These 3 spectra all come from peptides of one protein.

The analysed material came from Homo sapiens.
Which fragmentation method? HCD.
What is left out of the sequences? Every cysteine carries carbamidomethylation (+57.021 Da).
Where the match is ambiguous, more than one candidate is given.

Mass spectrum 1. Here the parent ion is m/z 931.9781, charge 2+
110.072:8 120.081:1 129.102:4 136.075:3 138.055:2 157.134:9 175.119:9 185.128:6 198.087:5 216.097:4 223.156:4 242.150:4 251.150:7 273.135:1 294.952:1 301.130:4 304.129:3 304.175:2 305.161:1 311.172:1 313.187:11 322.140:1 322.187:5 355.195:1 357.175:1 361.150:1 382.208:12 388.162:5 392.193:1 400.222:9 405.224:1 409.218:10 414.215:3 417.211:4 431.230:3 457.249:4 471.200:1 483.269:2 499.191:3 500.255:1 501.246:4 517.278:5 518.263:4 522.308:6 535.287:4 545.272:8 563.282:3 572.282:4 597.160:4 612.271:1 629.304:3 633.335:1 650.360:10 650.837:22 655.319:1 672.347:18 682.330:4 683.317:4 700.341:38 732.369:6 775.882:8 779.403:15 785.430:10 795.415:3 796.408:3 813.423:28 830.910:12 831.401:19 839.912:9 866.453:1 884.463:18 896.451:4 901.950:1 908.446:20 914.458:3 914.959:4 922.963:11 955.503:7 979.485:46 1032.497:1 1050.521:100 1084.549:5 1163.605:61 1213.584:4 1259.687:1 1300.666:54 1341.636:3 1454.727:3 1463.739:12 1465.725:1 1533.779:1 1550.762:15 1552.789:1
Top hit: ALQSYHLAAEEQLSFR
How sure: 99%
Lower-ranked matches: none close
Fragment assignments: 110.07 -> H immonium, 120.08 -> F immonium, 136.08 -> Y immonium, 157.13 -> a_2, 175.12 -> y_1, 185.13 -> b_2, 198.09 -> int QS-H2O, 216.10 -> int QS, 223.16 -> int HL-CO, 242.15 -> int LQ, 251.15 -> int HL, 273.14 -> int YH-CO, 301.13 -> int YH, 304.18 -> y_2-H2O, 305.16 -> y_2-NH3, 313.19 -> b_3, 322.19 -> y_2, 382.21 -> b_4-H2O, 388.16 -> int SYH, 392.19 -> y_3-NH3, 400.22 -> b_4, 409.22 -> y_3, 414.22 -> int YHL, 501.25 -> int SYHL, 522.31 -> y_4, 535.29 -> a_5, 545.27 -> b_5-H2O, 563.28 -> b_5, 633.34 -> y_5-NH3, 650.36 -> y_5, 650.84 -> y_11++, 672.35 -> a_6, 682.33 -> b_6-H2O, 683.32 -> b_6-NH3, 700.34 -> b_6, 732.37 -> y_12++, 775.88 -> y_13++, 779.40 -> y_6, 785.43 -> a_7, 795.42 -> b_7-H2O, 813.42 -> b_7, 830.91 -> y_14-H2O++, 831.40 -> y_14-NH3++, 839.91 -> y_14++, 866.45 -> b_8-H2O, 884.46 -> b_8, 896.45 -> y_15++, 908.45 -> y_7, 922.96 -> p-H2O++, 955.50 -> b_9, 979.49 -> y_8, 1050.52 -> y_9, 1084.55 -> b_10, 1163.61 -> y_10, 1213.58 -> b_11, 1300.67 -> y_11, 1341.64 -> b_12, 1454.73 -> b_13, 1463.74 -> y_12, 1550.76 -> y_13

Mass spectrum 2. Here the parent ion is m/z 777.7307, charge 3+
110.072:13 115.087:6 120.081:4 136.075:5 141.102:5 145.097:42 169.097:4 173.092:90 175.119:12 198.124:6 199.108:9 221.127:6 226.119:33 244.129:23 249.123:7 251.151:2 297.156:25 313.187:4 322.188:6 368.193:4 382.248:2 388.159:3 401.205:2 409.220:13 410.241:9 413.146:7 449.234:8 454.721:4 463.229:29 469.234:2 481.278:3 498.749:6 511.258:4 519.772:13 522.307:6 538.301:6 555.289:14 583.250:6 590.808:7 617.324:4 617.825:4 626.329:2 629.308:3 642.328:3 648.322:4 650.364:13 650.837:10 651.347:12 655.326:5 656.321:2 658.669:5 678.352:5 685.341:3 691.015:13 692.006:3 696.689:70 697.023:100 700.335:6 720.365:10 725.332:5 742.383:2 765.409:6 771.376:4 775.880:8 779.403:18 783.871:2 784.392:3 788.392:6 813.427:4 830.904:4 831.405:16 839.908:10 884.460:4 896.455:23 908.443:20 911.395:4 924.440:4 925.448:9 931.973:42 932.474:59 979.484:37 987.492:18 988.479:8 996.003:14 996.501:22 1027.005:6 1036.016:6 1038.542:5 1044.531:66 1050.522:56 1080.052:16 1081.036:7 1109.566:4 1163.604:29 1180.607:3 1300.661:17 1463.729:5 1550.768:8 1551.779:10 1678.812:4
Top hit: TAAPQALQSYHLAAEEQLSFR
How sure: 99%
Lower-ranked matches: none close
Fragment assignments: 110.07 -> H immonium, 120.08 -> F immonium, 136.08 -> Y immonium, 141.10 -> int AP-CO, 145.10 -> a_2, 169.10 -> int AP, 173.09 -> b_2, 175.12 -> y_1, 226.12 -> b_3-H2O, 244.13 -> b_3, 251.15 -> int HL, 297.16 -> int APQ, 313.19 -> int QAL, 322.19 -> y_2, 368.19 -> int AAPQ, 388.16 -> int SYH, 409.22 -> y_3, 410.24 -> int PQAL, 454.72 -> y_7++, 469.23 -> b_5, 522.31 -> y_4, 538.30 -> int PQALQ, 642.33 -> y_11-NH3++, 650.36 -> y_5, 650.84 -> y_11++, 696.69 -> y_18+++, 697.02 -> y_18+++ isotope, 720.37 -> y_19+++, 775.88 -> y_13++, 779.40 -> y_6, 830.90 -> y_14-H2O++, 831.41 -> y_14-NH3++, 839.91 -> y_14++, 896.46 -> y_15++, 908.44 -> y_7, 931.97 -> y_16++, 932.47 -> y_16++ isotope, 979.48 -> y_8, 987.49 -> y_17-NH3++, 996.00 -> y_17++, 996.50 -> b_19-H2O++, 1036.02 -> y_18-NH3++, 1044.53 -> y_18++, 1050.52 -> y_9, 1080.05 -> y_19++, 1163.60 -> y_10, 1300.66 -> y_11, 1463.73 -> y_12, 1550.77 -> y_13, 1551.78 -> y_13 isotope, 1678.81 -> y_14

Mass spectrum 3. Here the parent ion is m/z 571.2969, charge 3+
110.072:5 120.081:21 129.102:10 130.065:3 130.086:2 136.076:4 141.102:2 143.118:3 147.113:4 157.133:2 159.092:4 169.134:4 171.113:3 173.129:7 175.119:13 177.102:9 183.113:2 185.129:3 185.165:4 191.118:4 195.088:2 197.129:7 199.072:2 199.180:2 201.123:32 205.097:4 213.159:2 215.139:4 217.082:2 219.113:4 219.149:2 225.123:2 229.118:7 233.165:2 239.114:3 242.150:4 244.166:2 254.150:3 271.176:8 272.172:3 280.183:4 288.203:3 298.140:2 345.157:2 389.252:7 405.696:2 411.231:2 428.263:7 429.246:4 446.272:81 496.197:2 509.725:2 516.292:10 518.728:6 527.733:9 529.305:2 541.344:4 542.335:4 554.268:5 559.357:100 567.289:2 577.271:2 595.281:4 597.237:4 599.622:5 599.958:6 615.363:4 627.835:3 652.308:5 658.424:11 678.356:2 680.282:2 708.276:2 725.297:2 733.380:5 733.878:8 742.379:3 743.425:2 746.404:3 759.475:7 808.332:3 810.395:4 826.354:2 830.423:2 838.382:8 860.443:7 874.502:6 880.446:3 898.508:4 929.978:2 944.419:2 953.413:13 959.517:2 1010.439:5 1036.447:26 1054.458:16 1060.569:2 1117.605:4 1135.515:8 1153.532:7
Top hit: DLQTHGWDTVLGTIR
How sure: 99%
Lower-ranked matches: none close
Fragment assignments: 110.07 -> H immonium, 143.12 -> int LG-CO, 159.09 -> W immonium, 171.11 -> int LG, 175.12 -> y_1, 185.17 -> int VL-CO, 195.09 -> int HG, 197.13 -> int TI-H2O, 199.07 -> int DT-H2O, 201.12 -> a_2, 213.16 -> int VL, 215.14 -> int TI, 217.08 -> int DT, 229.12 -> b_2, 239.11 -> int TH, 242.15 -> int LQ, 271.18 -> y_2-NH3, 280.18 -> y_5++, 288.20 -> y_2, 298.14 -> b_5++, 389.25 -> y_3, 428.26 -> y_4-H2O, 429.25 -> y_4-NH3, 446.27 -> y_4, 496.20 -> int HGWD, 518.73 -> b_9-H2O++, 527.73 -> b_9++, 541.34 -> y_5-H2O, 542.34 -> y_5-NH3, 559.36 -> y_5, 567.29 -> a_5, 577.27 -> b_10++, 595.28 -> b_5, 627.84 -> y_11++, 652.31 -> b_6, 658.42 -> y_6, 678.36 -> y_12++, 733.38 -> y_13-H2O++, 733.88 -> y_13-NH3++, 742.38 -> y_13++, 759.48 -> y_7, 810.40 -> a_7, 838.38 -> b_7, 874.50 -> y_8, 953.41 -> b_8, 1036.45 -> b_9-H2O, 1054.46 -> b_9, 1060.57 -> y_9, 1117.61 -> y_10, 1135.52 -> b_10-H2O, 1153.53 -> b_10

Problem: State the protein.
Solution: T-cell surface glycoprotein CD1e, membrane-associated (CD1E, P15812).

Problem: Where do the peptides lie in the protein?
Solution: TAAPQALQSYHLAAEEQLSFR (18-38), ALQSYHLAAEEQLSFR (23-38), DLQTHGWDTVLGTIR (61-75).

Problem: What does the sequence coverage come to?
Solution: 36 of 388 residues covered (9%).